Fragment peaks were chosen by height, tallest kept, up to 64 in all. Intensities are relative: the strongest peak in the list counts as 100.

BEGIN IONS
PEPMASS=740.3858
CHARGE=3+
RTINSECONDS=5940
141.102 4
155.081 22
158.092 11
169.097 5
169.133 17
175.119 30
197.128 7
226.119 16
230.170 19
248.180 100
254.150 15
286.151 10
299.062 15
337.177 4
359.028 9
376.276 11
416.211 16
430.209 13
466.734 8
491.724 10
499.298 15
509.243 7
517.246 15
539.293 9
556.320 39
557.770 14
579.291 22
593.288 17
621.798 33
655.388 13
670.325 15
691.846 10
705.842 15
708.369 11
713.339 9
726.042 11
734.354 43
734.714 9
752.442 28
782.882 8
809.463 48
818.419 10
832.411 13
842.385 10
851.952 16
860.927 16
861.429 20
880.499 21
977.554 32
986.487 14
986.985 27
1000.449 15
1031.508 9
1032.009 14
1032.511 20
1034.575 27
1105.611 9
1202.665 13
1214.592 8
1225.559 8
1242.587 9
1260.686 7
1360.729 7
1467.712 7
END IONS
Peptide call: (+229.16)-S(+27.99)GDRGETGPAGPAGPVGPVGAR - strong
Formula: C90[13C]4H152N29[15N]O32; Theoretical neutral mass: 2218.1293 Da; Mass error: +2.8 ppm; Bonds covered: 14 of 21; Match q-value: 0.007; Protein's organism: Homo sapiens; Neutral mass: 2218.136 Da; Residues whose order the peaks leave open: S1-D3, G5-E6, T7-G8, P18-A21
Peaks accounted for:
- 141.102: internal PA-CO
- 155.081: internal GP
- 158.092: y1-NH3
- 169.097: internal PA
- 169.133: internal PV-CO
- 175.119: y1
- 197.128: internal PV
- 226.119: internal GPA
- 230.170: tag ion
- 254.150: internal GPV
- 286.151: y3-NH3
- 337.177: b4^2+
- 430.209: b6^2+
- 499.298: y5
- 509.243: b8^2+
- 517.246: b3
- 539.293: y6-NH3
- 556.320: y6
- 557.770: b9^2+
- 593.288: b10^2+
- 621.798: b11^2+
- 655.388: y7
- 670.325: b12^2+
- 705.842: b13^2+
- 713.339: b5-NH3
- 734.354: b14^2+
- 734.714: precursor-NH3^3+
- 752.442: y8
- 782.882: b15^2+
- 809.463: y9
- 832.411: b16^2+
- 842.385: b6-NH3
- 851.952: y19^2+
- 860.927: b17^2+
- 861.429: b17^2+ isotope
- 880.499: y10
- 977.554: y11
- 1000.449: b8-NH3
- 1034.575: y12
- 1105.611: y13
- 1202.665: y14
- 1214.592: a11
- 1225.559: b11-NH3
- 1242.587: b11
- 1360.729: y16
- 1467.712: b14

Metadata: Derived from Homo sapiens. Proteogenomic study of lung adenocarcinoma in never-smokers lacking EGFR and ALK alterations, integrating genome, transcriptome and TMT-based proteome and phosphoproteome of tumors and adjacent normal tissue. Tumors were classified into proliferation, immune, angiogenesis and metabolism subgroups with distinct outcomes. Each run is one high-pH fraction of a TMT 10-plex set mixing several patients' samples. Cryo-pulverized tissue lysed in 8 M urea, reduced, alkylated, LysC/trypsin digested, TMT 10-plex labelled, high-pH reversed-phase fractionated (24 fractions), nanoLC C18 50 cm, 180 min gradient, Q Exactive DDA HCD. Conditions of this sample: material: lung tissue; clinical group: never-smoker lung adenocarcinoma without EGFR or ALK alteration; extract: tryptic peptides, high-pH reversed-phase fraction, global proteome; fraction: 1. The digest was prepared with trypsin. Recorded with HCD fragmentation (instrument: Q Exactive).